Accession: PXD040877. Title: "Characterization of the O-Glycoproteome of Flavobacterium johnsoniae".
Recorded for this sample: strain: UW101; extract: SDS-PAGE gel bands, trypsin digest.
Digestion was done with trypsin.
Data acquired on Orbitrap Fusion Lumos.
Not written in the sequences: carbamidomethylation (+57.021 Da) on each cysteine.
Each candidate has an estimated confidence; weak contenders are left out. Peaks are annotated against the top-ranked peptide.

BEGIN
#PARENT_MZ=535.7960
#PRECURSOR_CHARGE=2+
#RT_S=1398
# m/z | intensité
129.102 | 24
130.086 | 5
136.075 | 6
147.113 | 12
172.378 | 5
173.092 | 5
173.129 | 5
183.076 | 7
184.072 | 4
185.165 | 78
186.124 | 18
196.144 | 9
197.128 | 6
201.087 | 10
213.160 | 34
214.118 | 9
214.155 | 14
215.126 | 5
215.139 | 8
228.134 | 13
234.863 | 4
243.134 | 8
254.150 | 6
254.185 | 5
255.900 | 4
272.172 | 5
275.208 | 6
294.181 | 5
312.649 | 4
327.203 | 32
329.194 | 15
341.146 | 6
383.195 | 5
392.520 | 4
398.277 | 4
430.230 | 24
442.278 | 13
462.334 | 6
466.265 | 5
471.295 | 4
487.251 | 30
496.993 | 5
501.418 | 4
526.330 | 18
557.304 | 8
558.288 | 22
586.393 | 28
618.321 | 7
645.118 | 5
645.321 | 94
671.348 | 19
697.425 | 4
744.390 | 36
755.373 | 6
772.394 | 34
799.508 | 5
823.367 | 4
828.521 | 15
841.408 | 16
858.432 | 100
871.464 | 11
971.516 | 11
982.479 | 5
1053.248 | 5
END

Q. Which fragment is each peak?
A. 129.102 = y1-H2O, 130.086 = y1-NH3, 147.113 = y1, 185.165 = a2, 186.124 = int(NV-CO), 213.160 = b2, 214.118 = int(NV), 228.134 = int(LN), 327.203 = b3, 341.146 = int(GPGE), 430.230 = y4, 487.251 = y5, 558.288 = y6, 645.321 = y7, 744.390 = y8, 841.408 = y9-NH3, 858.432 = y9, 971.516 = y10

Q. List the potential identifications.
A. VLNVSAGPGEK, very high, 99%
Looks chimeric with: EAVTNDIGPR (2+, m/z 536.28): 201.087 = b2, 272.172 = y2, 329.194 = y3, 442.278 = y4, 557.304 = y5, 671.348 = y6, 772.394 = y7, 871.464 = y8